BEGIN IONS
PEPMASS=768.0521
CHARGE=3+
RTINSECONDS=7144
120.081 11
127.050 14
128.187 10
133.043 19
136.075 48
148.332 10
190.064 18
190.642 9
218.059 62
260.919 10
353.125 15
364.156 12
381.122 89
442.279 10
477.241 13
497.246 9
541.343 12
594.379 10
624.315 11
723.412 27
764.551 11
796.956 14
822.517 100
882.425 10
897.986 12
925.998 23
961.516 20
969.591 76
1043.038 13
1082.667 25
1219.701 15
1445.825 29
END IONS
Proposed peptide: C[+57.0215]GYAGSNFPEHIFPALVGRPI
Conf.: firm, 99%
Formula: C106H156N28O28S
Mass error: -0.9 ppm
Bond coverage: 10 of 20
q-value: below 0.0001
Organism: Homo sapiens
Order not fixed by the main ion series: C1-G2, G5-N7, P9-H11, P14-L16, G18-I21
Assigned peaks: 120.08 imm F | 133.04 a1 | 136.08 imm Y | 190.06 a2 | 218.06 b2 | 353.13 a3 | 381.12 b3 | 442.28 y4 | 477.24 PEHI internal | 541.34 y5 | 624.32 PEHIF internal | 723.41 y13(2+) | 796.96 y14(2+) | 822.52 y8 | 926.00 y17(2+) | 961.52 y18(2+) | 969.59 y9 | 1043.04 y19(2+) | 1082.67 y10 | 1445.83 y13

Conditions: Organism: Homo sapiens. Sample conditions: material: L-PRF conditioned medium; extract: conditioned medium, 3 kDa ultrafiltration. Digestion was done with trypsin. MS2 spectra: HCD, acquired on LTQ Orbitrap Elite.